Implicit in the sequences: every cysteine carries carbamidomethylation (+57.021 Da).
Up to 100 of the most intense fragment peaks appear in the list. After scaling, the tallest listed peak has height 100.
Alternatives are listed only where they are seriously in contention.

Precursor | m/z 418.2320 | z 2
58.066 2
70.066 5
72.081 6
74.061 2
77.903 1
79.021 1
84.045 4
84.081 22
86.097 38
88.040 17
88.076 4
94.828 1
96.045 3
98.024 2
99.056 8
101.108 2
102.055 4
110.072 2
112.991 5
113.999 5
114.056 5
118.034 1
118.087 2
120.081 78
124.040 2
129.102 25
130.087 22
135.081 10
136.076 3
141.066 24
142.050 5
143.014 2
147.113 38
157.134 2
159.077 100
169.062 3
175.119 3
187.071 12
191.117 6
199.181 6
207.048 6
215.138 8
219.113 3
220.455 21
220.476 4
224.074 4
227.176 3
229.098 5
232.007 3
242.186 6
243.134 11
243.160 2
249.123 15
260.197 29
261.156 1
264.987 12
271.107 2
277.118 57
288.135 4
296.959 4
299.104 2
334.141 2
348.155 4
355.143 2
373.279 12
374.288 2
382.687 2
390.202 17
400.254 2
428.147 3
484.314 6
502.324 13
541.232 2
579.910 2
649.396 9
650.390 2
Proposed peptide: DAFELLK - 0.95
PTMs: none | Formula: C39H62N8O12 | Calculated mass: 834.4487 Da | Share of listed intensity explained: 75% | From protein: Coatomer subunit beta, putative (PF3D7_1429800, Q8ILG6) | Position in protein: 1245-1251 | Organism: Plasmodium falciparum | Neutral mass: 834.449 Da | Order taken from the database: D1-A2
Fragment matches: a2 = 159.077 | immonium F = 120.081 | int(FE) = 277.118 | immonium L/I = 86.097 | y1 = 147.113 | y2 = 260.197 | y1-H2O = 129.102 | y1-NH3 = 130.087 | immonium K-NH3 = 84.081 | a1 = 88.040 | int(FEL) = 390.202 | int(FE-CO) = 249.123 | y4 = 502.324 | b2 = 187.071 | y3 = 373.279 | int(EL) = 243.134 | y5 = 649.396 | int(EL-CO) = 215.138 | y4-H2O = 484.314 | int(AF-CO) = 191.117 | int(LL-CO) = 199.181 | y2-H2O = 242.186 | immonium E = 102.055 | immonium E-H2O = 84.045 | int(AFE) = 348.155 | b2-H2O = 169.062 | int(AF) = 219.113 | int(LL) = 227.176 | b3 = 334.141 | immonium K = 101.108

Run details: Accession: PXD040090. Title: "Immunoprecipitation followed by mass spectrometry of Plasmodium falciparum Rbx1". The sample material stems from Plasmodium falciparum 3D7. Sample details: genotype: episomal PfRbx1-myc expression; treatment: Myc-Trap immunoprecipitation; extract: anti-Myc immunoprecipitate eluate. Cleavage enzyme: trypsin. How were the spectra acquired? On Q Exactive HF, using HCD.